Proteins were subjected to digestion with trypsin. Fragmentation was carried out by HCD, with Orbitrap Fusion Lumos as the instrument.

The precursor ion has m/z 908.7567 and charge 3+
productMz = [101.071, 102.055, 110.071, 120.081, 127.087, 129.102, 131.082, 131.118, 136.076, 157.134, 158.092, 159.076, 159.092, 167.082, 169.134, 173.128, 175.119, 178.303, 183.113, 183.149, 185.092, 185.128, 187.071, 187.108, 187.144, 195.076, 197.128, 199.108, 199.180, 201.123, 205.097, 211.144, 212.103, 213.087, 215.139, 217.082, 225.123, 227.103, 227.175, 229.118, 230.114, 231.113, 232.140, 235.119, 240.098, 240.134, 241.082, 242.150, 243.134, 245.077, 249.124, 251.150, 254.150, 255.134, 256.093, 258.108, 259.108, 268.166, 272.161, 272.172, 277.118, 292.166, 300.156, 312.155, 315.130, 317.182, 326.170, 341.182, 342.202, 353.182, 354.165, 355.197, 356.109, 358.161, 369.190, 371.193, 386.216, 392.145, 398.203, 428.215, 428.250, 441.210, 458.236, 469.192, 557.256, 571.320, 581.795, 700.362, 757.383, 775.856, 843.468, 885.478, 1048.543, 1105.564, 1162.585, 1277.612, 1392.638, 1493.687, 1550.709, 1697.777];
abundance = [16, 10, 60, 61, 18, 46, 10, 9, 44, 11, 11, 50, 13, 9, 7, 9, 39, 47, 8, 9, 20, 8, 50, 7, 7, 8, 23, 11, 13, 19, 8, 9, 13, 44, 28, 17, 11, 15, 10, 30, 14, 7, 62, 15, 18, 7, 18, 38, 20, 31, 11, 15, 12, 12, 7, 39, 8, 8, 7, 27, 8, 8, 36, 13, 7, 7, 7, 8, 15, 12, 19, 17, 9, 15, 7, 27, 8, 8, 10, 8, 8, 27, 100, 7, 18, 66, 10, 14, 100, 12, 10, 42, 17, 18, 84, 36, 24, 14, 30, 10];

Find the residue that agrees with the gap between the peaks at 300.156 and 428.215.
The difference is 128.059, which corresponds to glutamine (Q), residue mass 128.059.

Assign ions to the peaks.
mz,ion
175.119,y1 +R
232.140,y2 +G
458.236,y4 +PE
571.320,y5 +L
700.362,y6 +E
757.383,y7 +G
885.478,y8 +K
1048.543,y9 +Y
1105.564,y10 +G
1162.585,y11 +G
581.795,y11^2
1277.612,y12 +D
1392.638,y13 +D
1493.687,y14 +T
1550.709,y15 +G
775.856,y15^2
1697.777,y16 +F
187.071,b2 +DA
300.156,b3 +L
428.215,b4 +Q
557.256,b5 +E
158.092,y1-17
441.210,y4-17
159.076,a2
272.161,a3
157.134,internal-AL-28
183.149,internal-LP-28
185.128,internal-AL
199.108,internal-PE-28
199.180,internal-LL-28
201.123,internal-LD-28
205.097,internal-FG
211.144,internal-LP
215.139,internal-EL-28
217.082,internal-TD
225.123,internal-EL-18
227.103,internal-PE
227.175,internal-LL
229.118,internal-LD
230.114,internal-QE-28
240.098,internal-QE-18
242.150,internal-LQ
243.134,internal-EL
245.077,internal-DE
249.124,internal-EF-28
258.108,internal-QE
259.108,internal-EF-18
277.118,internal-EF
292.166,internal-YK
342.202,internal-LLD
353.182,internal-LQE-18
358.161,internal-LDE
371.193,internal-LQE
392.145,internal-DEF
428.250,internal-KGEL
101.071,imm. Q
102.055,imm. E
120.081,imm. F
136.076,imm. Y

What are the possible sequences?
1) DALQELLDEFGTDDGGYKGELPEGR [99%]